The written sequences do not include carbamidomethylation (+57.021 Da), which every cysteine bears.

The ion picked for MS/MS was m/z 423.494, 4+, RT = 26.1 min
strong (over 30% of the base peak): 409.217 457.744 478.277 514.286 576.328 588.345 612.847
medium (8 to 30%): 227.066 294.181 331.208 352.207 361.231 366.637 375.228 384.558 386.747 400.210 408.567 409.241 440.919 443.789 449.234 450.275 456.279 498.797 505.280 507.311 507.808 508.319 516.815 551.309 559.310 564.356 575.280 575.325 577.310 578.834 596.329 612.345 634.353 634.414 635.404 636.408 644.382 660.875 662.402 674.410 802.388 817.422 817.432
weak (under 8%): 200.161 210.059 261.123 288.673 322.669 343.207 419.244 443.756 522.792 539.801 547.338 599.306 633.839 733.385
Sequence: EIKPPRPLTHDLFK
Estimated confidence: moderate
Marked peaks:
612.345 y10²⁺
507.808 b9-H2O²⁺
660.875 y11²⁺
450.275 b4-H2O
662.402 int(PPRPLT)
408.567 y10³⁺
294.181 y2
516.815 b9²⁺
440.919 y11³⁺
419.244 precursor-NH3⁴⁺

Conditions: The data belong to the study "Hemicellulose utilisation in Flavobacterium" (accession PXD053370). Sample from Flavobacterium sp. F52. The protein sample was treated with trypsin for digestion. The instrument used was Orbitrap Fusion.